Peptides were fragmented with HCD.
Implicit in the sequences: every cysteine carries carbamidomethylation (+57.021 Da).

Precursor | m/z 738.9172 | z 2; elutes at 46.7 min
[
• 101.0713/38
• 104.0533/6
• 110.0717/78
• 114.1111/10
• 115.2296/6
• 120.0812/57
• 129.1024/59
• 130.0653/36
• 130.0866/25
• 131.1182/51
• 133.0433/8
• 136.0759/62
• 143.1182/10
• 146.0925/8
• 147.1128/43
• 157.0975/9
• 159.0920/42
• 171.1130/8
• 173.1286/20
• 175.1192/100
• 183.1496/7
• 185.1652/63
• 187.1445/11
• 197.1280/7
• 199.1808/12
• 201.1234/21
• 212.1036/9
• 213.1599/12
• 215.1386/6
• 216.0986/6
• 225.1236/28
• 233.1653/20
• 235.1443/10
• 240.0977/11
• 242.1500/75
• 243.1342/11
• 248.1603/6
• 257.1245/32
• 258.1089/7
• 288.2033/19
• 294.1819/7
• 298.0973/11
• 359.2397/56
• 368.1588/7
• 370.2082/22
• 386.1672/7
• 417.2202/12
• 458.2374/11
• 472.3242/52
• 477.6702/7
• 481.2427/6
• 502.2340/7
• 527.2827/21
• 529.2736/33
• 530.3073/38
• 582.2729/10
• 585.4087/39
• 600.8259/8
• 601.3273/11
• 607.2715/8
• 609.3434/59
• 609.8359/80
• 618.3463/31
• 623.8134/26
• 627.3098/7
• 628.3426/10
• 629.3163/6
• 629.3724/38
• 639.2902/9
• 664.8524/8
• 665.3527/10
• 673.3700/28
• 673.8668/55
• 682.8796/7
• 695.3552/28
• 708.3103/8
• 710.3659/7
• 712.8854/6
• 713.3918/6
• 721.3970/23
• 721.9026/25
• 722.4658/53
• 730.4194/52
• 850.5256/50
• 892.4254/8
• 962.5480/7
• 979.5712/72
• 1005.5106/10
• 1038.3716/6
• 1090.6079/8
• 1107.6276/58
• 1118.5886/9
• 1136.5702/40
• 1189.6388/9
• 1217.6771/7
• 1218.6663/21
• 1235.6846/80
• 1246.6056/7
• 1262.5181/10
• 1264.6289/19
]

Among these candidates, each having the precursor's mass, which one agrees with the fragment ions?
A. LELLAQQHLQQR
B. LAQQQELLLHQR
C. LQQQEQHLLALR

Candidate C.

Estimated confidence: 99%
Fragment assignments: 101.07 = immonium Q | 110.07 = immonium H | 175.12 = y1+ | 225.12 = b2-NH3+ | 240.10 = int. QE-H2O | 242.15 = b2+ | 257.12 = int. QQ | 258.11 = int. QE | 288.20 = y2+ | 359.24 = y3+ | 368.16 = int. QQE-H2O | 370.21 = b3+ | 386.17 = int. QQE | 472.32 = y4+ | 481.24 = b4-NH3+ | 585.41 = y5+ | 609.34 = y10-H2O++ | 609.84 = y10-NH3++ | 618.35 = y10++ | 627.31 = b5+ | 673.37 = y11-H2O++ | 673.87 = y11-NH3++ | 722.47 = y6+ | 850.53 = y7+ | 892.43 = b7+ | 962.55 = y8-NH3+ | 979.57 = y8+ | 1005.51 = b8+ | 1090.61 = y9-NH3+ | 1107.63 = y9+ | 1118.59 = b9+ | 1189.64 = b10+ | 1217.68 = y10-H2O+ | 1218.67 = y10-NH3+ | 1235.68 = y10+